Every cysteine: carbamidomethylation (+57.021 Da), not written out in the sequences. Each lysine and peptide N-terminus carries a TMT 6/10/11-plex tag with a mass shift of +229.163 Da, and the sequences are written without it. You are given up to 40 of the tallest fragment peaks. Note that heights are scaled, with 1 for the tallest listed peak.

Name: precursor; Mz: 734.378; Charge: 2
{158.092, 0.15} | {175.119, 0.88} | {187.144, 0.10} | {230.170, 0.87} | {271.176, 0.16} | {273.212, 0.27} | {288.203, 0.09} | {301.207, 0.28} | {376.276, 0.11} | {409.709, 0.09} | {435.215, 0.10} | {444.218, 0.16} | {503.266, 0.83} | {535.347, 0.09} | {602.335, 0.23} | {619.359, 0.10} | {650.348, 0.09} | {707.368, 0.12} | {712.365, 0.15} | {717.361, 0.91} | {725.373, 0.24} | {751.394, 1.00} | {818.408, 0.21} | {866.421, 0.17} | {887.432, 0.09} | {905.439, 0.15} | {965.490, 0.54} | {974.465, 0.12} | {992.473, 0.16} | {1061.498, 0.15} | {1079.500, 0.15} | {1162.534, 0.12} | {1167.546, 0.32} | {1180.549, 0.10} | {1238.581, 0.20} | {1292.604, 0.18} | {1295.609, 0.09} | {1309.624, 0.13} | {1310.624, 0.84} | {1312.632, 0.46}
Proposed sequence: ASDVDTSSSTLR
How sure: 99%
Elemental formula: C56[13C]4H103N16[15N]O25
Theoretical neutral mass: 1466.7416 Da
Explained intensity: 74%
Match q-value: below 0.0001
From protein: Msx2-interacting protein (SPEN, Q96T58)
Taxon: Homo sapiens
Stretches of unproven order: S2-D3
Assigned peaks:
{158.092, 0.15} [y1-NH3] | {175.119, 0.88} [y1] | {187.144, 0.10} [unassigned] | {230.170, 0.87} [whole tag] | {271.176, 0.16} [y2-NH3] | {273.212, 0.27} [a1] | {288.203, 0.09} [y2] | {301.207, 0.28} [b1] | {376.276, 0.11} [unassigned] | {409.709, 0.09} [unassigned] | {435.215, 0.10} [unassigned] | {444.218, 0.16} [unassigned] | {503.266, 0.83} [b3] | {535.347, 0.09} [unassigned] | {602.335, 0.23} [b4] | {619.359, 0.10} [unassigned] | {650.348, 0.09} [y6] | {707.368, 0.12} [unassigned] | {712.365, 0.15} [unassigned] | {717.361, 0.91} [b5] | {725.373, 0.24} [precursor-H2O++] | {751.394, 1.00} [y7] | {818.408, 0.21} [b6] | {866.421, 0.17} [y8] | {887.432, 0.09} [b7-H2O] | {905.439, 0.15} [b7] | {965.490, 0.54} [y9] | {974.465, 0.12} [b8-H2O] | {992.473, 0.16} [b8] | {1061.498, 0.15} [b9-H2O] | {1079.500, 0.15} [b9] | {1162.534, 0.12} [b10-H2O] | {1167.546, 0.32} [y11] | {1180.549, 0.10} [b10] | {1238.581, 0.20} [unassigned] | {1292.604, 0.18} [unassigned] | {1295.609, 0.09} [unassigned] | {1309.624, 0.13} [unassigned] | {1310.624, 0.84} [unassigned] | {1312.632, 0.46} [unassigned]

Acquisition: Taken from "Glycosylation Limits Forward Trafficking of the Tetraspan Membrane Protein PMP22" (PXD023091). The sample material stems from Homo sapiens. The sample: strain: HEK293; material: cell lysate; treatment: anti-myc co-immunoprecipitation (PMP22 bait); extract: anti-myc immunoprecipitate; method: TMT 6-plex, MudPIT LC-MS/MS. Proteins were digested with trypsin. The technique used to fragment the peptides was HCD.